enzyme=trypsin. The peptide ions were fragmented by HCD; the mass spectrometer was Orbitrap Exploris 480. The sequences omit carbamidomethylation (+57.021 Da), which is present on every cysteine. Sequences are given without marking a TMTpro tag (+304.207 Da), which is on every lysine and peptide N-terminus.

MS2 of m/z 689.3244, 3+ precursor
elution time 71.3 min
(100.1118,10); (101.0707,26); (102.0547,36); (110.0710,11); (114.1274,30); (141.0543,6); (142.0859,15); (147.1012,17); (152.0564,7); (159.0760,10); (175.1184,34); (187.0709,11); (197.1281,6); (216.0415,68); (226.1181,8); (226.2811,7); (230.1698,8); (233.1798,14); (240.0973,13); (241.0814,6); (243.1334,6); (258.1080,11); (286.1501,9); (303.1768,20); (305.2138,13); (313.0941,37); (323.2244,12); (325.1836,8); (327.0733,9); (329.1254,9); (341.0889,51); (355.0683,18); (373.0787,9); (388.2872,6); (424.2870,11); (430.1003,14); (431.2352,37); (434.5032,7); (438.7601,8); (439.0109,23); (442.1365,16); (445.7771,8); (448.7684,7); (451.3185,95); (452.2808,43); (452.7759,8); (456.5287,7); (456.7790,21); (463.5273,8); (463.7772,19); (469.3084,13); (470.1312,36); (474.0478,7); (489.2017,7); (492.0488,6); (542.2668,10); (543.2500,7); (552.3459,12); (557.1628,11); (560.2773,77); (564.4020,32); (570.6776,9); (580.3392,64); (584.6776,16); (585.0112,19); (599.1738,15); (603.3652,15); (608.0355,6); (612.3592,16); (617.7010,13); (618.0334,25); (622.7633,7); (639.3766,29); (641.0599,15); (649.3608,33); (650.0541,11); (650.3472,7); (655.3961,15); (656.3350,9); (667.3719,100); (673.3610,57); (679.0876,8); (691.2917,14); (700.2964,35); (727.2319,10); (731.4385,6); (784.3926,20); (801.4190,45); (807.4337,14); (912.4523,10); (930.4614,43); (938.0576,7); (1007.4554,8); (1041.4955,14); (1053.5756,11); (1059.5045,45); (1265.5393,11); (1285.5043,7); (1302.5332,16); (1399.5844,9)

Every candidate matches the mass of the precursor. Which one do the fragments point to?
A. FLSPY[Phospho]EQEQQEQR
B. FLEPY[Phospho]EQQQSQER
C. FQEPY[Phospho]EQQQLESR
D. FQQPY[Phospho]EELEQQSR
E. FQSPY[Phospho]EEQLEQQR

E, sequence FQSPY[Phospho]EEQLEQQR. Counting the matched b and y ions gives 4 for A, 2 for B, 3 for C, 3 for D and 16 for E.

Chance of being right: 99%
Fragment annotation:
mz,ion
101.0707,immonium Q
102.0547,immonium E
175.1184,y1
216.0415,immonium Y(ph)
240.0973,EQ-H2O internal
243.1334,LE internal
258.1080,EQ internal
286.1501,y2-NH3
303.1768,y2
305.2138,tag ion
313.0941,PY[Phospho]-CO internal
341.0889,PY[Phospho] internal
355.0683,Y[Phospho]E-H2O internal
373.0787,Y[Phospho]E internal
424.2870,a1
431.2352,y3
452.2808,b1
470.1312,PY[Phospho]E internal
542.2668,y4-H2O
543.2500,y4-NH3
552.3459,a2
557.1628,SPY[Phospho]E internal
560.2773,y4
580.3392,b2
599.1738,PY[Phospho]EE internal
639.3766,a3
649.3608,b3-H2O
650.3472,b3-NH3
656.3350,y5-NH3
667.3719,b3
673.3610,y5
691.2917,y10-H2O^2+
700.2964,y10^2+
727.2319,PY[Phospho]EEQ internal
784.3926,y6-NH3
801.4190,y6
912.4523,y7-H2O
930.4614,y7
1007.4554,b5
1041.4955,y8-H2O
1059.5045,y8
1265.5393,b7
1285.5043,y9-NH3
1302.5332,y9
1399.5844,y10